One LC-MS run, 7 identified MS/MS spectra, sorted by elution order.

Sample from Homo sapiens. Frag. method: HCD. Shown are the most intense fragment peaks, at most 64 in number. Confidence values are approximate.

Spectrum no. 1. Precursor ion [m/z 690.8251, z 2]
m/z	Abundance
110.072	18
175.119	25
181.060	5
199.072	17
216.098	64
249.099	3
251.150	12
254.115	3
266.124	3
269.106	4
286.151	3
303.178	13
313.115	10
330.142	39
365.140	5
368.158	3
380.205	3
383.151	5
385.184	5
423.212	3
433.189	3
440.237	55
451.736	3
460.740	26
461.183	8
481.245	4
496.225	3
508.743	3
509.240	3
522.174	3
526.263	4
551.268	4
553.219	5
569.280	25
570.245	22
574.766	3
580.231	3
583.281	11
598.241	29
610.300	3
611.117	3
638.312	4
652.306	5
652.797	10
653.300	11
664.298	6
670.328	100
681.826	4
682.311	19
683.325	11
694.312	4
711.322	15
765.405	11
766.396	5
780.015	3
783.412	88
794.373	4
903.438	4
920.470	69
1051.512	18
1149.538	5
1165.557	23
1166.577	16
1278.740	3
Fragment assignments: 175.12 (y1+ +R), 303.18 (y2+ +Q), 440.24 (y3+ +H), 569.28 (y4+ +E), 670.33 (y5+ +T), 783.41 (y6+ +L), 920.47 (y7+ +H), 460.74 (y7++), 1051.51 (y8+ +M), 526.26 (y8++), 1165.56 (y9+ +N), 583.28 (y9++), 216.10 (b2+ +SQ), 330.14 (b3+ +N), 461.18 (b4+ +M), 598.24 (b5+ +H), 711.32 (b6+ +L), 286.15 (y2-NH3+), 423.21 (y3-NH3+), 551.27 (y4-H2O+), 653.30 (y5-NH3+), 765.41 (y6-H2O+), 903.44 (y7-NH3+), 451.74 (y7-H2O++), 574.77 (y9-NH3++), 199.07 (b2-NH3+), 313.12 (b3-NH3+), 580.23 (b5-H2O+), 433.19 (a4+), 570.25 (a5+), 681.83 (precursor-H2O++), 682.31 (precursor-NH3++), 251.15 (internal HL), 266.12 (internal HQ), 269.11 (internal MH), 368.16 (internal TEH), 383.15 (internal NMH), 481.25 (internal HLTE), 110.07 (immonium H)
Suggested sequence: SQNMHLTEHQR
Posterior probability: 99%
Other possibilities: n/a
Modified residues: none | Formula: C55H89N21O19S | Calculated monoisotopic mass: 1379.6364 Da | Share of listed intensity explained: 87% | Protein's organism: Homo sapiens

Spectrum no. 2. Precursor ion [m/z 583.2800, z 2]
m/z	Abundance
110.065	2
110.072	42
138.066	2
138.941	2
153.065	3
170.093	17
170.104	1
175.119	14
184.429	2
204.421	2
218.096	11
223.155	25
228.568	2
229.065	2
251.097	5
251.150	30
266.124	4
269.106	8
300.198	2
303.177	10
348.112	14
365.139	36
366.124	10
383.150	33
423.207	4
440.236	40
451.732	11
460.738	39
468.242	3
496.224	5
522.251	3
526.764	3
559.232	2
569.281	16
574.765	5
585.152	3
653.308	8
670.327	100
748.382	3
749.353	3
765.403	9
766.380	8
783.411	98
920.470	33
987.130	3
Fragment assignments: 175.12 (y1+ +R), 303.18 (y2+ +Q), 440.24 (y3+ +H), 569.28 (y4+ +E), 670.33 (y5+ +T), 783.41 (y6+ +L), 920.47 (y7+ +H), 460.74 (y7++), 383.15 (b3+ +NMH), 423.21 (y3-NH3+), 765.40 (y6-H2O+), 766.38 (y6-NH3+), 451.73 (y7-H2O++), 229.07 (b2-NH3+), 365.14 (b3-H2O+), 366.12 (b3-NH3+), 218.10 (a2+), 574.77 (precursor-NH3++), 223.16 (internal HL-CO), 251.15 (internal HL), 266.12 (internal HQ), 269.11 (internal MH), 110.07 (immonium H)
Suggested sequence: NMHLTEHQR
Posterior probability: 99%
Other possibilities: n/a
Modified residues: none | Formula: C47H76N18O15S | Calculated monoisotopic mass: 1164.5458 Da | Share of listed intensity explained: 87% | Protein's organism: Homo sapiens

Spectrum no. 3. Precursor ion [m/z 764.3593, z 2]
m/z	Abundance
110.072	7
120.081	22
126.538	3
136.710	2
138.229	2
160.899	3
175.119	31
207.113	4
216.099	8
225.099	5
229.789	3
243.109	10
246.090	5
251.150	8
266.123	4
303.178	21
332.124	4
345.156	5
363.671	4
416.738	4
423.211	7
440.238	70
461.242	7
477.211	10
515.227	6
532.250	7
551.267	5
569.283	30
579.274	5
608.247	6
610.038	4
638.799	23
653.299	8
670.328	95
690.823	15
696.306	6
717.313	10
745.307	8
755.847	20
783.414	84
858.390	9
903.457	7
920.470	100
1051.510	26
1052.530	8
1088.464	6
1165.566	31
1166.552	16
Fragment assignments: 175.12 (y1+ +R), 303.18 (y2+ +Q), 440.24 (y3+ +H), 569.28 (y4+ +E), 670.33 (y5+ +T), 783.41 (y6+ +L), 920.47 (y7+ +H), 1051.51 (y8+ +M), 1165.57 (y9+ +N), 690.82 (y11++ +SQ), 477.21 (b4+), 608.25 (b5+ +M), 745.31 (b6+ +H), 858.39 (b7+ +L), 1088.46 (b9+ +TE), 423.21 (y3-NH3+), 551.27 (y4-H2O+), 653.30 (y5-NH3+), 903.46 (y7-NH3+), 638.80 (y10-NH3++), 345.16 (b3-H2O+), 207.11 (a2+), 717.31 (a6+), 755.85 (precursor-NH3++), 216.10 (internal SQ), 243.11 (internal QN), 246.09 (internal NM), 251.15 (internal HL), 266.12 (internal HQ), 110.07 (immonium H), 120.08 (immonium F)
Suggested sequence: FSQNMHLTEHQR
Posterior probability: 99%
Other possibilities: n/a
Modified residues: none | Formula: C64H98N22O20S | Calculated monoisotopic mass: 1526.7048 Da | Share of listed intensity explained: 88% | Protein's organism: Homo sapiens

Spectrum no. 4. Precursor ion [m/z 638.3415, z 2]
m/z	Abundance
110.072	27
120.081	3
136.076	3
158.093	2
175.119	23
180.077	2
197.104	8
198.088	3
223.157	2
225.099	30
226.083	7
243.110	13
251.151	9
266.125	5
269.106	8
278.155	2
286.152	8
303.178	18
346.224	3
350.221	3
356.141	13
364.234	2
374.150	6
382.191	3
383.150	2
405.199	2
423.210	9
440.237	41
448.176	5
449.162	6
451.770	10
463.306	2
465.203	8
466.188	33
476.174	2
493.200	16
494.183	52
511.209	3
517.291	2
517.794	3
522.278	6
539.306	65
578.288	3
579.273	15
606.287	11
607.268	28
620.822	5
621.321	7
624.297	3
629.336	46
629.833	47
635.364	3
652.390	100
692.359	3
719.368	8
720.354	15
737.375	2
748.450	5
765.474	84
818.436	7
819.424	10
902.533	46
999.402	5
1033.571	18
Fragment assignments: 175.12 (y1+ +R), 303.18 (y2+ +Q), 440.24 (y3+ +H), 539.31 (y4+ +V), 652.39 (y5+ +I), 765.47 (y6+ +L), 902.53 (y7+ +H), 451.77 (y7++), 1033.57 (y8+ +M), 517.29 (y8++), 243.11 (b2+ +QN), 374.15 (b3+ +M), 511.21 (b4+ +H), 624.30 (b5+ +L), 737.38 (b6+ +I), 158.09 (y1-NH3+), 286.15 (y2-NH3+), 423.21 (y3-NH3+), 522.28 (y4-NH3+), 635.36 (y5-NH3+), 748.45 (y6-NH3+), 225.10 (b2-H2O+), 226.08 (b2-NH3+), 356.14 (b3-H2O+), 493.20 (b4-H2O+), 494.18 (b4-NH3+), 606.29 (b5-H2O+), 607.27 (b5-NH3+), 719.37 (b6-H2O+), 720.35 (b6-NH3+), 818.44 (b7-H2O+), 819.42 (b7-NH3+), 629.34 (precursor-H2O++), 629.83 (precursor-NH3++), 223.16 (internal HL-CO), 251.15 (internal HL), 266.13 (internal HQ), 269.11 (internal MH), 350.22 (internal IVH), 364.23 (internal HLI), 382.19 (internal MHL), 383.15 (internal NMH), 463.31 (internal HLIV), 110.07 (immonium H), 517.79 (y8++ iso1)
Suggested sequence: QNMHLIVHQR
Posterior probability: 99%
Other possibilities: n/a
Modified residues: none | Formula: C54H90N20O14S | Calculated monoisotopic mass: 1274.6666 Da | Share of listed intensity explained: 87% | Protein's organism: Homo sapiens

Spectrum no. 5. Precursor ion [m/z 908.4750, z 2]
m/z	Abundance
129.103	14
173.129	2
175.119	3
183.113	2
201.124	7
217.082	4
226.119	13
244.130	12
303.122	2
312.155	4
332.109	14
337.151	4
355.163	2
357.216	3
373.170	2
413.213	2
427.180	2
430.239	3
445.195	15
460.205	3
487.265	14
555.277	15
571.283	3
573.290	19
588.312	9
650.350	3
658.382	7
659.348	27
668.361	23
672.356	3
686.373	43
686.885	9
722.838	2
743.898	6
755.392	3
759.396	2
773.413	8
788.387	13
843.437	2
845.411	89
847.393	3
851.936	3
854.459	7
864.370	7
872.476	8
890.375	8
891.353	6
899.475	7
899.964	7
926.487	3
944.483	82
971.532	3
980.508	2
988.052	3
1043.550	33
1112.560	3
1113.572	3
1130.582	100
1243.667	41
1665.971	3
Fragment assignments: 175.12 (y1+ +R), 430.24 (y4+ +GPT), 487.27 (y5+ +G), 588.31 (y6+ +T), 659.35 (y7+ +A), 788.39 (y8+ +E), 845.41 (y9+ +G), 944.48 (y10+ +V), 1043.55 (y11+ +V), 1130.58 (y12+ +S), 1243.67 (y13+ +L), 743.90 (y15++ +DK), 851.94 (y17++ +SE), 201.12 (b2+ +IS), 445.20 (b4+ +ED), 573.29 (b5+ +K), 686.37 (b6+ +L), 773.41 (b7+ +S), 872.48 (b8+ +V), 413.21 (y4-NH3+), 571.28 (y6-NH3+), 1112.56 (y12-H2O+), 183.11 (b2-H2O+), 312.16 (b3-H2O+), 427.18 (b4-H2O+), 555.28 (b5-H2O+), 668.36 (b6-H2O+), 755.39 (b7-H2O+), 854.46 (b8-H2O+), 173.13 (a2+), 658.38 (a6+), 899.48 (precursor-H2O++), 899.96 (precursor-NH3++), 217.08 (internal SE), 244.13 (internal DK), 332.11 (internal SED), 355.16 (internal EDK-H2O), 357.22 (internal DKL), 373.17 (internal EDK), 460.21 (internal SEDK), 1113.57 (y12-H2O+ iso1)
Suggested sequence: ISEDKLSVVGEATGGPTR
Posterior probability: 99%
Other possibilities: n/a
Modified residues: none | Formula: C76H130N22O29 | Calculated monoisotopic mass: 1814.9374 Da | Share of listed intensity explained: 88% | Protein's organism: Homo sapiens

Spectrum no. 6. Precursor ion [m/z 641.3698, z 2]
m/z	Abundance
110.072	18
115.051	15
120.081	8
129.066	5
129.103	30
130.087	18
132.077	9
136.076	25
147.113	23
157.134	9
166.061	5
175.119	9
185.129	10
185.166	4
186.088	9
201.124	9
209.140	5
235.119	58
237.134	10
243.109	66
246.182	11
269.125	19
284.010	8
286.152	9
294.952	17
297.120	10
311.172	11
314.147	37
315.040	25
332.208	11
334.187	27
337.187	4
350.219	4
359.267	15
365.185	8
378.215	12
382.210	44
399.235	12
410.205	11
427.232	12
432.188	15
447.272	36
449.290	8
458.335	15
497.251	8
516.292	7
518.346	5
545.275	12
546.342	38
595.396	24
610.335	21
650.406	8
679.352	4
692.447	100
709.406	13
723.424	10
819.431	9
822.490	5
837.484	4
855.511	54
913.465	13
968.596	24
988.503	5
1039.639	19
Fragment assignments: 147.11 (y1+ +K), 246.18 (y2+ +V), 359.27 (y3+ +L), 458.34 (y4+ +V), 595.40 (y5+ +H), 692.45 (y6+ +P), 855.51 (y7+ +Y), 968.60 (y8+ +L), 1039.64 (y9+ +A), 115.05 (b2+ +GG), 243.11 (b3+ +Q), 314.15 (b4+ +A), 427.23 (b5+ +L), 129.10 (y1-H2O+), 130.09 (y1-NH3+), 297.12 (b4-NH3+), 410.21 (b5-NH3+), 286.15 (a4+), 399.24 (a5+), 157.13 (internal AL-CO), 185.13 (internal AL), 186.09 (internal GQ), 209.14 (internal HV-CO), 235.12 (internal PH), 237.13 (internal HV), 334.19 (internal PHV), 350.22 (internal HVL), 447.27 (internal PHVL), 449.29 (internal HVLV), 497.25 (internal YPHV), 546.34 (internal PHVLV), 110.07 (immonium H), 136.08 (immonium Y)
Suggested sequence: GGQALYPHVLVK
Posterior probability: 99%
Other possibilities: n/a
Modified residues: none | Formula: C60H96N16O15 | Calculated monoisotopic mass: 1280.7241 Da | Share of listed intensity explained: 69% | Protein's organism: Homo sapiens

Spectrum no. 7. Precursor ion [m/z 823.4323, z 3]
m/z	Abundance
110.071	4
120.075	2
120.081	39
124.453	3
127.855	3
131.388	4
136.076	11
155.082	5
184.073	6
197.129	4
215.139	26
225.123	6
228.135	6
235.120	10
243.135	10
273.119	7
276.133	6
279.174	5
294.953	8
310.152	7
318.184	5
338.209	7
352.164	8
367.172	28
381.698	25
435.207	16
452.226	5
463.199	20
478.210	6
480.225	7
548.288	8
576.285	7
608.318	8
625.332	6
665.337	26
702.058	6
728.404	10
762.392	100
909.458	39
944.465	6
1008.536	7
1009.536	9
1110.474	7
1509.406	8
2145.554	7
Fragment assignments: 310.15 (y3+ +GPH), 367.17 (y4+ +G), 608.32 (y6+ +LQ), 665.34 (y7+ +G), 762.39 (y8+ +P), 381.70 (y8++), 909.46 (y9+ +F), 1008.54 (y10+ +V), 243.14 (b2+ +EI), 235.12 (y2-H2O+), 478.21 (y5-NH3+), 225.12 (b2-H2O+), 338.21 (b3-H2O+), 728.40 (b6-H2O+), 944.47 (b8-H2O+), 215.14 (a2+), 155.08 (internal PG), 228.14 (internal NL), 273.12 (internal NSA), 318.18 (internal AVF), 110.07 (immonium H), 120.08 (immonium F), 136.08 (immonium Y)
Suggested sequence: EILYNLESLINSAVFPGLQGGPH
Posterior probability: 90%
Other possibilities: n/a
Modified residues: none | Formula: C113H174N28O34 | Calculated monoisotopic mass: 2467.2747 Da | Share of listed intensity explained: 72% | Protein's organism: Homo sapiens